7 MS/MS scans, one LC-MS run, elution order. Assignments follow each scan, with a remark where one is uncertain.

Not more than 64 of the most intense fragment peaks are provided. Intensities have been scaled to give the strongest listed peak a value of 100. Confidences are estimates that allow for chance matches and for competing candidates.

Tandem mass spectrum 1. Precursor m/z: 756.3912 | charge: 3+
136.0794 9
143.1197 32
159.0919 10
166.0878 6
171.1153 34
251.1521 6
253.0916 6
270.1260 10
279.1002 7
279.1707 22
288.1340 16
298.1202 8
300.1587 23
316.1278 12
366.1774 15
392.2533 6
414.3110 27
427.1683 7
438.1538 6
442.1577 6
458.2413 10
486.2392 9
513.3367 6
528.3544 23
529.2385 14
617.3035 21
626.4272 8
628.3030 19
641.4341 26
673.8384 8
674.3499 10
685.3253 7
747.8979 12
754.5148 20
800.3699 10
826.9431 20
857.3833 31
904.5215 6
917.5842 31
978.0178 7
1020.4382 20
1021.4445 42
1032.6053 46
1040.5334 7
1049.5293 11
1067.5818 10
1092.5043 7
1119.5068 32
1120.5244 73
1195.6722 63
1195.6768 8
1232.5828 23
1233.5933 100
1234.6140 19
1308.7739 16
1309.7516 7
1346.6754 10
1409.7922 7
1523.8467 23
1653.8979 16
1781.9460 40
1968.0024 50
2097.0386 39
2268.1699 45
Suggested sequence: AVEWEENTLYDYLLNPK(me3)K, probability 80% or AVEWEENTLYDYLLNPKK(me3), probability 5%
Localization is not certain.
Interpreted peaks for the leading candidate: 143.12 is a(2); 159.09 is immonium W; 171.12 is b(2); 279.10 is int(YD); 288.13 is int(EW-CO); 298.12 is int(EW-H2O); 300.16 is b(3); 316.13 is int(EW); 414.31 is y(3); 442.16 is int(YDY); 458.24 is a(4); 486.24 is b(4); 528.35 is y(4); 641.43 is y(5); 754.51 is y(6); 826.94 is y(13)++; 917.58 is y(7); 1032.61 is y(8); 1040.53 is y(16)-NH3++; 1195.67 is y(9); 1308.77 is y(10); 1409.79 is y(11); 1523.85 is y(12); 1781.95 is y(14); 1968.00 is y(15); 2097.04 is y(16)

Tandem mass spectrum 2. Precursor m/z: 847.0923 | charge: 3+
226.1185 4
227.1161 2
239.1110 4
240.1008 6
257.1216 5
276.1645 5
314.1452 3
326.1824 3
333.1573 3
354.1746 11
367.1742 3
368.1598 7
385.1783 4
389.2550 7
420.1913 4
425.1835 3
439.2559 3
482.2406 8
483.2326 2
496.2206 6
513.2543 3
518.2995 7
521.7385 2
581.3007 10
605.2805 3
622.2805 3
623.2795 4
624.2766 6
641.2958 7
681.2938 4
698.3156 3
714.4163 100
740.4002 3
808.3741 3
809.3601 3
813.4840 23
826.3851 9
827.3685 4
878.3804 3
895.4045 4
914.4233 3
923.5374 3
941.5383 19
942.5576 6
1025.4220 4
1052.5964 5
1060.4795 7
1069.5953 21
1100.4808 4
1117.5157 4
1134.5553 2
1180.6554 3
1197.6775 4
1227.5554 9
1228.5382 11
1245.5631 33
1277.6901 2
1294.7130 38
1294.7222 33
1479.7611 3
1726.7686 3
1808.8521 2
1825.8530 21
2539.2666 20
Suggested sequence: QQQQQGQSFGQPQQQVPVEITR, probability 75%
Interpreted peaks: 226.12 is int(QP); 239.11 is b(2)-H2O; 240.10 is b(2)-NH3; 257.12 is b(2); 276.16 is y(2); 314.15 is int(QQG); 333.16 is int(FGQ); 354.17 is int(QPQ); 367.17 is b(3)-H2O; 368.16 is b(3)-NH3; 385.18 is b(3); 389.26 is y(3); 439.26 is int(PVEI); 496.22 is b(4)-NH3; 518.30 is y(4); 581.30 is int(PQQQV); 623.28 is b(5)-H2O; 624.28 is b(5)-NH3; 641.30 is b(5); 681.29 is b(6)-NH3; 698.32 is b(6); 714.42 is y(6); 740.40 is y(13)++; 808.37 is b(7)-H2O; 809.36 is b(7)-NH3; 813.48 is y(7); 826.39 is b(7); 895.40 is b(8)-H2O; 923.54 is y(8)-H2O; 941.54 is y(8); 1060.48 is b(9); 1069.60 is y(9); 1100.48 is b(10)-NH3; 1117.52 is b(10); 1180.66 is y(10)-NH3; 1197.68 is y(10); 1227.56 is b(11)-H2O; 1228.54 is b(11)-NH3; 1245.56 is b(11); 1277.69 is y(11)-NH3; 1294.71 is y(11); 1726.77 is b(15); 1808.85 is b(16)-NH3; 1825.85 is b(16); 2539.27 is p

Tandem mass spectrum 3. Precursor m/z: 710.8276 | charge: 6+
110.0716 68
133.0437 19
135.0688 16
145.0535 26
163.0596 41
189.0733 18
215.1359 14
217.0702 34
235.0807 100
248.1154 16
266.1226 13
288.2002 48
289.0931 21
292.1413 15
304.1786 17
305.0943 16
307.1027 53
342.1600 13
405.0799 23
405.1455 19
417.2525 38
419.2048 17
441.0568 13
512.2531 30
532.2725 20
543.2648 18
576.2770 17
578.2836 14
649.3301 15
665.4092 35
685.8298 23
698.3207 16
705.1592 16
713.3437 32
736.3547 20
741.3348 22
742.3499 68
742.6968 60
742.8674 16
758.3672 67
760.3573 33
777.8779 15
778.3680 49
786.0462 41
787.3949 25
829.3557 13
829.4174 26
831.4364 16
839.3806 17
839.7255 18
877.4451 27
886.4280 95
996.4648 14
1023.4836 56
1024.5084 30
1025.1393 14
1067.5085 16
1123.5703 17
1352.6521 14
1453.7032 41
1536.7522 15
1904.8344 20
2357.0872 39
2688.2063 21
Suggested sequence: EGLHGFHVHALGDTTNGC(cam)MSTGPHFNPAGHVHGAPEDEIR isolated at M+1, probability 50% or EGLHGFHVHALGDTTN(deam)GC(cam)MSTGPHFNPAGHVHGAPEDEIR, probability 35%
Either deamidation, or the instrument picked a heavier isotope.
Interpreted peaks for the leading candidate: 110.07 is immonium H; 133.04 is immonium C(cam); 266.12 is int(AGH); 288.20 is y(2); 292.14 is int(GPH); 417.25 is y(3); 419.20 is b(4)-H2O; 512.25 is y(9)++; 532.27 is y(4); 543.26 is b(10)++; 685.83 is b(13)++; 713.34 is y(20)+++; 736.35 is b(14)++; 741.33 is y(6)-NH3; 742.35 is y(21)+++; 742.87 is y(14)++; 758.37 is y(6); 760.36 is b(7)-H2O; 777.88 is b(15)-H2O++; 778.37 is b(7); 786.05 is y(22)+++; 829.42 is y(7); 839.38 is y(23)+++; 877.45 is b(8); 886.43 is y(8); 996.46 is b(9)-H2O; 1023.48 is y(9); 1067.51 is b(10)-H2O; 1352.65 is b(13)-H2O; 1453.70 is b(14)-H2O

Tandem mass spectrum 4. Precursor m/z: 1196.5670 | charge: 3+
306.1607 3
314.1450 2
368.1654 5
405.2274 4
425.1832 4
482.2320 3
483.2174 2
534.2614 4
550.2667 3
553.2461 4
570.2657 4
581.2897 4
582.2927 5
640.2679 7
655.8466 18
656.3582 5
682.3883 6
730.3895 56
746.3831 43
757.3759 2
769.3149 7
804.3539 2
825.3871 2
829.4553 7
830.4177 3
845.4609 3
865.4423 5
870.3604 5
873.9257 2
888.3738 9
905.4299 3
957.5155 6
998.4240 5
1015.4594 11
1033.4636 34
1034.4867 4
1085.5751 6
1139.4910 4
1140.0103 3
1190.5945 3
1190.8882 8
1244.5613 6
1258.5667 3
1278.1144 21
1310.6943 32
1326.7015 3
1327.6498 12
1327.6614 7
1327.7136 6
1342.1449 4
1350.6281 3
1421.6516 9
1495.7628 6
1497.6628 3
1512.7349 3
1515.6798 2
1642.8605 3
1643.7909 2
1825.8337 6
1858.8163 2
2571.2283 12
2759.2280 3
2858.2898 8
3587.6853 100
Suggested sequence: QQQGQSFTQPQQQ(deam)QSQSFGQPQQQVPVEVMR, probability 45% or QQQGQSFTQPQQ(deam)QQSQSFGQPQQQVPVEVMR, probability 35% or QQQGQSFTQPQ(deam)QQQSQSFGQPQQQVPVEVMR, probability 10% or QQQGQSFTQPQQQQSQ(deam)SFGQPQQQVPVEVMR, probability 5%
Localization is not certain.
Interpreted peaks for the leading candidate: 306.16 is y(2); 314.15 is int(QQG); 405.23 is y(3); 425.18 is b(4)-NH3; 482.23 is int(QPQQ); 483.22 is int(PQQQ(deam)); 534.26 is y(4); 570.27 is b(5); 640.27 is b(6)-NH3; 655.85 is y(11)++; 730.39 is y(6); 804.35 is b(7); 829.46 is y(7); 865.44 is y(15)++; 888.37 is b(8)-NH3; 957.52 is y(8); 1015.46 is b(9)-H2O; 1033.46 is b(9); 1085.58 is y(9); 1190.89 is p-NH3+++; 1258.57 is b(11); 1278.11 is y(22)++; 1310.69 is y(11); 1342.14 is y(23)++; 1495.76 is y(13); 1497.66 is b(13)-H2O; 1515.68 is b(13); 1642.86 is y(14); 1858.82 is b(16); 2759.23 is b(24); 2858.29 is b(25); 3587.69 is p

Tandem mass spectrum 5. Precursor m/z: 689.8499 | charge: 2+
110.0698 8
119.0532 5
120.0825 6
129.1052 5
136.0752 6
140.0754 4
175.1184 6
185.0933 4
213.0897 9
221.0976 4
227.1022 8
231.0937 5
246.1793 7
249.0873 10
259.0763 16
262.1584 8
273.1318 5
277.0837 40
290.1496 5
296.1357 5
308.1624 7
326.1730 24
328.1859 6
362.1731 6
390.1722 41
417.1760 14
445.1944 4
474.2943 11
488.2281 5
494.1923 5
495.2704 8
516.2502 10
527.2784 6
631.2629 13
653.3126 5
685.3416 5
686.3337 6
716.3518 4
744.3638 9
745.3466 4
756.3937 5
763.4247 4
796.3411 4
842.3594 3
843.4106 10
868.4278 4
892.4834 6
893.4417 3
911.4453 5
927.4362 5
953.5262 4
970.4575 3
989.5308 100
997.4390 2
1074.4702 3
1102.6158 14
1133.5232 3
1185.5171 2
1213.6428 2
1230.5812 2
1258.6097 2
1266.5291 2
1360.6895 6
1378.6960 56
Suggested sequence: M(ox)ELPEW(kyn)VDIVK, probability 85%
Formula: C62H99N13O20S | Calculated mass: 1377.6850 Da | Precursor error: +0.2 ppm | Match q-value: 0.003
Interpreted peaks: 213.09 is b(2)-CH4SO; 227.10 is int(PE); 246.18 is y(2); 249.09 is a(2); 259.08 is b(2)-H2O; 277.08 is b(2); 290.15 is int(W(kyn)V); 326.17 is b(3)-CH4SO; 328.19 is int(VDI); 362.17 is a(3); 390.17 is b(3); 417.18 is int(PEW(kyn)); 474.29 is y(4); 495.27 is y(8)++; 516.25 is int(PEW(kyn)V); 763.42 is y(6); 892.48 is y(7); 989.53 is y(8); 1102.62 is y(9); 1133.52 is b(9); 1213.64 is y(10)-H2O; 1378.70 is p

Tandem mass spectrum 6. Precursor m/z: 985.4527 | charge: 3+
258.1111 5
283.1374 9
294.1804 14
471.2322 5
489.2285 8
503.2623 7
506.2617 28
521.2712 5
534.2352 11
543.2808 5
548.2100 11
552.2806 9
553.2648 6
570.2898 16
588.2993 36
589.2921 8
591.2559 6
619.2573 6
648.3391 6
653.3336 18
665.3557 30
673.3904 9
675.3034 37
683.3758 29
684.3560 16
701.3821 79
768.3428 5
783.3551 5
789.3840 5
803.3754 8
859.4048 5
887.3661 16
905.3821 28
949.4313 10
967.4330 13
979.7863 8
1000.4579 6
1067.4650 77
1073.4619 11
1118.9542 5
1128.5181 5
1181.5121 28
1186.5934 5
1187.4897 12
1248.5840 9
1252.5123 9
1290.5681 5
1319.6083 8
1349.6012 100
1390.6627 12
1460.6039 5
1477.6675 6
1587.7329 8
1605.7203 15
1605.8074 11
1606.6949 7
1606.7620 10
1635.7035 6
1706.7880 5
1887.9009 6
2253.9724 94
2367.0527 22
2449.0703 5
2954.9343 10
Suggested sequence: SSTVNVLPSS(ph)PVAASQPANPSDDFPDFK, probability 85% or SSTVNVLPS(ph)SPVAASQPANPSDDFPDFK, probability 10%
Localization is not certain.
Formula: C126H193N32O48P | Calculated mass: 2953.3383 Da | Precursor error: -0.7 ppm
Interpreted peaks for the leading candidate: 258.11 is b(3)-H2O; 283.14 is int(PAN); 294.18 is y(2); 489.23 is b(5); 506.26 is y(4); 534.24 is y(9)++; 548.21 is int(PSS(ph)PV); 570.29 is b(6)-H2O; 588.30 is b(6); 591.26 is y(10)++; 653.33 is y(5); 673.39 is a(7); 675.30 is y(12)++; 683.38 is b(7)-H2O; 684.36 is b(7)-NH3; 701.38 is b(7); 768.34 is y(6); 979.79 is p-NH3+++; 1067.47 is y(9); 1118.95 is y(21)-NH3++; 1181.51 is y(10); 1248.58 is b(12); 1290.57 is y(24)++; 1319.61 is b(13); 1349.60 is y(12); 1390.66 is b(14); 1460.60 is y(13)-NH3; 1477.67 is b(15); 1587.73 is b(16)-H2O; 1605.72 is b(16); 1635.70 is y(15); 1706.79 is y(16); 1887.90 is b(19); 2253.97 is y(21); 2367.05 is y(22); 2449.07 is b(24)

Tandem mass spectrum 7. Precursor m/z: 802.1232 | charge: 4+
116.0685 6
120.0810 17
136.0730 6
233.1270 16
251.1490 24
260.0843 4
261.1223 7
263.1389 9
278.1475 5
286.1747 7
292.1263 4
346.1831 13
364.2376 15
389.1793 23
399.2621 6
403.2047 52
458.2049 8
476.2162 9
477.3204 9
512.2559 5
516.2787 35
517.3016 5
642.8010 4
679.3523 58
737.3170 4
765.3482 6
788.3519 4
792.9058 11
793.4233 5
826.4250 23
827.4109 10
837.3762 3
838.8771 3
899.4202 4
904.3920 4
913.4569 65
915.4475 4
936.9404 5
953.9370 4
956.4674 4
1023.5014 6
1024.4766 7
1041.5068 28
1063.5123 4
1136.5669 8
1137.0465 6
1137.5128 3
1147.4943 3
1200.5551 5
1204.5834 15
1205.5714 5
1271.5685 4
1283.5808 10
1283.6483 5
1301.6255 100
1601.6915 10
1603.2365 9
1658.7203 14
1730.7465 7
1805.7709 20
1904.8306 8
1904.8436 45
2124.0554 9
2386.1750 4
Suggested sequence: LHIIC(gsh)SIDASDGAGFVPYQSFYLGGGGR, probability 85%
Formula: C141H209N37O45S2 | Calculated mass: 3204.4645 Da | Precursor error: -0.2 ppm | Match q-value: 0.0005
Interpreted peaks: 120.08 is immonium F; 136.07 is immonium Y; 233.13 is int(PY-CO); 251.15 is b(2); 261.12 is int(PY); 292.13 is int(YQ); 346.18 is y(4); 364.24 is b(3); 389.18 is int(PYQ); 403.20 is y(5); 476.22 is int(PYQS); 477.32 is b(4); 512.26 is y(10)-H2O++; 516.28 is y(6); 642.80 is y(12)-NH3++; 679.35 is y(7); 737.32 is b(11)++; 826.43 is y(8); 913.46 is y(9); 915.45 is y(18)-H2O++; 1023.50 is y(10)-H2O; 1024.48 is y(10)-NH3; 1041.51 is y(10); 1200.56 is b(8); 1204.58 is y(11); 1271.57 is b(9); 1301.63 is y(12); 1601.69 is b(13); 1603.24 is p++; 1658.72 is b(14); 1805.77 is b(15); 1904.84 is b(16)

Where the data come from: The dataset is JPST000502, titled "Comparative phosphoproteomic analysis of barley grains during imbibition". The study asks how after-ripening, which reduces grain dormancy, changes phosphosignaling in barley embryos during water imbibition. Freshly harvested and after-ripened half-grains were imbibed for 0, 1, 3 and 10 h, and the phosphoproteomes of the dissected embryos were compared. Embryos from imbibed half-grains were extracted in 8 M urea, digested with Lys-C and trypsin, and SDB-XC desalted. Phosphopeptides were enriched by HAMMOC titania tips and analysed by LC-MS/MS on a TripleTOF 5600. The sample: organism: Hordeum vulgare; strain: Golden Promise; material: embryo; extract: phosphopeptide enrichment (HAMMOC, titania). The protease here was trypsin. Mass spectrometer: TripleTOF 5600.